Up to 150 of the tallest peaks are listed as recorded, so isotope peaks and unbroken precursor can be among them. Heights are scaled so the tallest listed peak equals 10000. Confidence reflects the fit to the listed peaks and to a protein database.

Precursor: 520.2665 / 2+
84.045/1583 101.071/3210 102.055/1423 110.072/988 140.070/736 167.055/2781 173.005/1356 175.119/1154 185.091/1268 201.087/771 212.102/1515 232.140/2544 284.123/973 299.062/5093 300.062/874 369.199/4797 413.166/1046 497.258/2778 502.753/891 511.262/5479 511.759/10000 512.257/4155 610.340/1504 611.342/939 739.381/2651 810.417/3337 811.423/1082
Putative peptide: QTAELQHGR - 0.99
Precursor mass error: -2.1 ppm | Explained intensity: 80% | Cleavages seen: 7 of 8 | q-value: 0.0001 | Stretches of unproven order: Q1-T2
Peak labels: 84.045 imm(E-18), 101.071 a1, 102.055 imm(E), 110.072 imm(H), 175.119 y1, 201.087 internal-AE, 212.102 b2-18, 232.140 y2, 284.123 b3-17, 369.199 y3, 413.166 b4-17, 497.258 y4, 511.262 p-18^2, 511.759 p-17^2, 512.257 p-17^2+i, 610.340 y5, 611.342 y5+i, 739.381 y6, 810.417 y7, 811.423 y7+i

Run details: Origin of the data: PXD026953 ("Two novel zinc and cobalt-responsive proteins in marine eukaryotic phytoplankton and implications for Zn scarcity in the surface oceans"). Sample conditions: organism: Thalassiosira pseudonana; strain: CCMP1335; material: whole cells; treatment: zinc added (no cobalt); time: log phase; medium: EDTA-buffered trace metal seawater medium. Proteolysis: trypsin. Instrument | Q Exactive.